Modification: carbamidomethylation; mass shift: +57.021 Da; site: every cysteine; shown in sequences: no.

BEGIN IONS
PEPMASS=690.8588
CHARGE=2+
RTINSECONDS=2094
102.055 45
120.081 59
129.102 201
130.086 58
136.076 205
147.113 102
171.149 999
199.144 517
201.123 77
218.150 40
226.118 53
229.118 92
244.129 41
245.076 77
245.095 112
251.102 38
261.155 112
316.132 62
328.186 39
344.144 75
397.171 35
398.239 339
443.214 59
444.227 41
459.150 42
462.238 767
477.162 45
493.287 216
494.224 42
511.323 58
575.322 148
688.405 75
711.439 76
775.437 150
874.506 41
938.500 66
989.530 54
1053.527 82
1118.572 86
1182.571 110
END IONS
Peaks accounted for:
imm E 102.06
y1-H2O 129.10
y1-NH3 130.09
imm Y 136.08
y1 147.11
a2 171.15
b2 199.14
y2-NH3 201.12
y2 218.15
internal-VE 229.12
internal-ED 245.08
internal-PM[Oxidation] 245.10
internal-YS 251.10
internal-PM[Oxidation]A 316.13
b3 328.19
internal-VED 344.14
y4-CH4SO 398.24
b4 443.21
y4-H2O 444.23
y4 462.24
y5-CH4SO 511.32
y5 575.32
y6 688.41
y7-CH4SO 711.44
y7 775.44
y8-CH4SO 874.51
y8 938.50
y9-CH4SO 989.53
y9 1053.53
y10-CH4SO 1118.57
y10 1182.57
Top candidate: VVEDYSLLPM[Oxidation]AK, near certain, 99%
Elemental formula: C62H101N13O20S
Mass error: +1.7 ppm
Protein match: thymidine phosphorylase (pdp, B5Y8P2)

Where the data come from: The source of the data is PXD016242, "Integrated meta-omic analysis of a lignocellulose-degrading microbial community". Experimental condition: organism: SEM1b microbial consortium (Ruminiclostridium thermocellum, Coprothermobacter proteolyticus, Methanothermobacter thermautotrophicus and others); material: cells from culture; medium: spruce cellulose medium; time: 23 h. Proteins were digested with trypsin. Spectra were acquired by HCD fragmentation; the instrument was Q Exactive.